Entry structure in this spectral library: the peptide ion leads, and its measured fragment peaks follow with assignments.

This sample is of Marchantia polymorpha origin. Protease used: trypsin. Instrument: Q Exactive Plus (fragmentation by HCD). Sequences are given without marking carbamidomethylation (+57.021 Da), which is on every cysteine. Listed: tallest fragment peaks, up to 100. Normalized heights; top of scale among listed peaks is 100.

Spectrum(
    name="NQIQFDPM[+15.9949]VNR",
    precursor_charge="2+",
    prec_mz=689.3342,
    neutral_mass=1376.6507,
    m_z=[243.108,632.317,1022.470,227.174,132.076,568.322,958.469,356.191,226.081,1135.546,894.409,199.179,136.075,242.148,1071.551,129.102,1020.425,1150.538,909.389,1037.436,175.118,633.312,231.115,147.112,830.419,120.081,228.134,747.341,243.084,289.160,1147.462,100.076,680.814,159.112,101.071,115.050,1069.698,1021.414,130.086,267.102,338.180,187.108,805.372,941.441,510.224,583.280,348.118,215.114,394.215,211.107,200.138,311.169,140.981,200.105,143.116,286.965,348.759,135.971,183.110,347.960,102.055,141.099,423.818,141.350,155.117,159.076,348.289,102.645],
    rel_int=[100,55,34,32,30,30,28,25,24,24,24,22,18,17,17,15,14,14,14,14,12,12,12,11,11,10,10,9,8,8,7,7,7,7,7,6,6,6,6,6,6,6,6,6,6,5,5,5,5,5,5,5,5,5,5,5,5,5,5,5,5,4,4,4,4,4,4,4],
    ann=["b2","y5","y8","","","","y8-CH4SO","b3","b2-NH3","y9","y7","","","internal QI","y9-CH4SO","","","","","","y1","","","","","Imm-F","","y6","","y2","","","p-NH3++","","Imm-Q","","","","","","b3-H2O","","","","","","","a2","","","","","","","","","","","","","","","","","","","",""]
)
ID confidence: firm

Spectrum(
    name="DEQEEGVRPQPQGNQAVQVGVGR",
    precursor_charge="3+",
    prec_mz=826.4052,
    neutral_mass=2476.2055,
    m_z=[988.522,924.000,1053.048,655.350,714.425,1053.535,845.953,217.081,785.458,245.076,101.071,388.229,1084.568,615.354,1149.564,1168.510,226.118,1248.632,1117.059,373.133,943.401,375.167,403.159,1132.575,739.043,232.139,487.297,1045.005,913.504,175.119,980.017,1249.617,304.096,136.075,129.102,1148.552,895.491,924.986,1066.819,760.383,258.108,682.886,1108.542,371.193,915.504,228.134,896.478,1802.331,1044.023,679.216,1150.545,917.364,382.215,240.097,484.171,283.140,473.746,684.185,211.130,682.476,703.369,141.144,425.858,241.080,244.130],
    rel_int=[100,99,87,53,48,45,45,40,39,39,36,36,34,33,32,29,27,27,26,25,24,22,21,20,19,19,19,19,18,18,18,18,17,16,16,15,14,14,14,13,13,13,13,13,12,12,12,12,11,11,11,11,11,10,10,10,10,10,10,9,9,9,9,8,8],
    ann=["y19++","y18++","y20++","y13++","y7","","y16++","a2","y8","b2","Imm-Q","y4","y11","y6","","b10","internal PQ","","y21++","b3","b8","","","","","y2","y5","","y9","y1","y19-NH3++","","","","","","y17++","","","","internal EQ","","y21-NH3++","","","internal VQ","y9-NH3","","y20-H2O++","","","","internal RPQ","internal EQ-H2O","b4-H2O","internal PQG","","","","","","","","",""]
)
ID confidence: good

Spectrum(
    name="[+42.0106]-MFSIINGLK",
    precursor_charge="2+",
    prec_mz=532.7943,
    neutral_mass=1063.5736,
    m_z=[120.081,744.458,544.343,657.427,146.063,891.525,390.147,431.260,207.112,104.053,174.058,235.107,321.126,317.216,217.096,147.112,285.154,754.442,330.179,414.233,398.239,408.157,503.232,527.317,173.128,727.431,726.447,239.094,130.086,873.516,129.102,260.196,437.263,370.244,103.054,225.041,874.506,162.091,353.217,467.262,640.402,201.123,172.071,446.266],
    rel_int=[100,40,30,25,17,15,14,13,12,10,10,8,8,7,7,6,6,4,4,3,3,3,3,3,3,3,3,3,3,2,2,2,2,2,1,1,1,1,1,1,1,1,1,1],
    ann=["Imm-F","y7","y5","y6","a1","y8","b3-H2O","y4","internal FS-CO","Imm-M","b1","internal FS","b2","y3","internal FS-H2O","y1","internal ING","","","y4-NH3","internal IING","b3","b4-H2O","y5-NH3","internal SI-CO","y7-NH3","y7-H2O","","y1-NH3","y8-H2O","y1-H2O","y2","y8-H2O++","","","","y8-NH3","","","","y6-NH3","internal SI","internal NG","y8++"]
)
ID confidence: firm

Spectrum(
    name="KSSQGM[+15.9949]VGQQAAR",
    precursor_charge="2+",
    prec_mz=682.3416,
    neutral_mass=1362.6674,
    m_z=[650.342,129.102,333.134,630.333,175.119,673.829,673.341,543.161,933.463,869.457,729.401,246.157,641.833,1171.586,444.317,641.332,1148.547,216.134,881.446,1235.576,1084.545,445.253,147.113,1066.530,502.339,664.315,141.007,1236.557,239.095,317.195,407.215,664.839,101.108,101.147,210.718,108.586,110.793,336.936,100.194,114.732],
    rel_int=[100,27,16,15,14,12,10,9,8,8,8,7,7,7,6,6,5,5,5,5,5,4,4,3,3,3,3,3,3,3,3,3,3,3,3,3,3,2,2,2],
    ann=["p-CH4SO++","","","y6","y1","p-NH3++","p-H2O++","","y9","y9-CH4SO","y7","y2","","y12-CH4SO","","","y11","b2","","y12","y11-CH4SO","y4","","","","","","","","y3","","","a1","","","","","","",""]
)
ID confidence: firm